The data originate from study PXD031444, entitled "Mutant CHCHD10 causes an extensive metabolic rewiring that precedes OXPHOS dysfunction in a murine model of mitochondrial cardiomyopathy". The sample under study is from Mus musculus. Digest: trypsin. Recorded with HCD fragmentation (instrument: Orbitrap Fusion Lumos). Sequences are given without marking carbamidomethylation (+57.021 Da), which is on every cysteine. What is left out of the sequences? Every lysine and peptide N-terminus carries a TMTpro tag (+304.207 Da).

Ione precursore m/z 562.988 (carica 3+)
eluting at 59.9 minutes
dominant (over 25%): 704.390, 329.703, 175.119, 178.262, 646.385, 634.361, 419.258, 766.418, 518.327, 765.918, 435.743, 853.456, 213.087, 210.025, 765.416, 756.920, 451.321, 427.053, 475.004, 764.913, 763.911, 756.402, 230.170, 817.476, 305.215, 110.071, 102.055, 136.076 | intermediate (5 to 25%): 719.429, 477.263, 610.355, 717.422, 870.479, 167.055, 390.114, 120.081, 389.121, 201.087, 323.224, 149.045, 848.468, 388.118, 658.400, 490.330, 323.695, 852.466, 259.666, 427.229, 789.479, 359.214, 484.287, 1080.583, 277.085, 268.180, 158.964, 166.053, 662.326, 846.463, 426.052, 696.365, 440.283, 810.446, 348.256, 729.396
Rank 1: DGLGGLPDIVRDR 99%
Modifications: only the fixed ones
Formula: C66[13C]7H124N20[15N]2O23
Cleavages seen: 6 of 12
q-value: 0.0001
Source protein: Ubiquitin carboxyl-terminal hydrolase 5 (Usp5, P56399)
Taxon: Mus musculus
Neutral mass: 1685.942 Da
Order not shown by the fragments: L3-G5, P7-D8, I9-D12
Ion assignments: 175.119 y1, 305.215 intact tag, 329.703 y5++, 427.229 y7-NH3++, 435.743 y7++, 477.263 b2, 484.287 int. DIVR, 634.361 y12++, 658.400 y5, 696.365 int. PDIVRD, 704.390 b5, 756.402 y6-NH3, 756.920 b12++, 789.479 a6, 817.476 b6, 852.466 y7-H2O, 853.456 y7-NH3, 870.479 y7, 1080.583 y10-NH3